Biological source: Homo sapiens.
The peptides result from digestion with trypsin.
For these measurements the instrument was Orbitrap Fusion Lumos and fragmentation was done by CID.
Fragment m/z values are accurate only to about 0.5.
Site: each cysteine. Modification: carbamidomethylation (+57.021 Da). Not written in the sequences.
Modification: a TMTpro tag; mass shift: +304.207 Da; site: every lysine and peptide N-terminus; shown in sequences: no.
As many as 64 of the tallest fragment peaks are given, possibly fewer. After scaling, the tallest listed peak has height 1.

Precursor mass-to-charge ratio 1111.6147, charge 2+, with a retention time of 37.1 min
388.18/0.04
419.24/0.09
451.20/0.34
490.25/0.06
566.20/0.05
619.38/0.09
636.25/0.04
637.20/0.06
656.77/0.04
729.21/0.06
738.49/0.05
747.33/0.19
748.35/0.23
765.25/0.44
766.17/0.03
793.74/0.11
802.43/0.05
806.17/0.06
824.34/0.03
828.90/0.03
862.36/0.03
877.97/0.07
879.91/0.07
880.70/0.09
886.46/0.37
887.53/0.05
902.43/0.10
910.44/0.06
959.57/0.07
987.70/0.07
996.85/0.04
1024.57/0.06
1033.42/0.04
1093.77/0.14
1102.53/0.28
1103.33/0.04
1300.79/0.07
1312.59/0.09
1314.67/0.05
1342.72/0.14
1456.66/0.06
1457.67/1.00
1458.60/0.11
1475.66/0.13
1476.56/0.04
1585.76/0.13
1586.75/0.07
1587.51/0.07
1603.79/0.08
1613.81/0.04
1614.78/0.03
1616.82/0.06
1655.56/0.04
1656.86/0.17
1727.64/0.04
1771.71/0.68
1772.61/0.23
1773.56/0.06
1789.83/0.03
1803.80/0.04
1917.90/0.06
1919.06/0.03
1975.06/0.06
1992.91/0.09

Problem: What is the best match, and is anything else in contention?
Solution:
1) NAEQYKDQADK, probability 99%

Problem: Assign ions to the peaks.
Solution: [(419.24, "b1"), (451.20, "y1"), (490.25, "b2"), (566.20, "y2"), (619.38, "b3"), (637.20, "y3"), (656.77, "y6 2+"), (738.49, "y7 2+"), (747.33, "b4"), (748.35, "y4-NH3"), (765.25, "y4"), (766.17, "y4 M+1"), (802.43, "y8 2+"), (862.36, "y5-H2O"), (886.46, "b10 2+"), (902.43, "y10 2+"), (910.44, "b5"), (1102.53, "precursor-H2O 2+"), (1312.59, "y6"), (1314.67, "a6"), (1342.72, "b6"), (1457.67, "b7"), (1458.60, "b7 M+1"), (1475.66, "y7"), (1476.56, "y7 M+1"), (1585.76, "b8"), (1603.79, "y8"), (1656.86, "b9"), (1771.71, "b10"), (1772.61, "b10 M+1"), (1803.80, "y10")]

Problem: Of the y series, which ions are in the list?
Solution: y1, y2, y3, y4, y6, y7, y8 and y10.

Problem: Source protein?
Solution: Myosin-9 (MYH9, P35579), residues 1857 to 1867.

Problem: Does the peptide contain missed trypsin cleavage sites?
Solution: Yes, 1: after K6.

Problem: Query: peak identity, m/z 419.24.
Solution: m/z 419.24 is labelled b1, which refers to the first residue (N), charge 1+.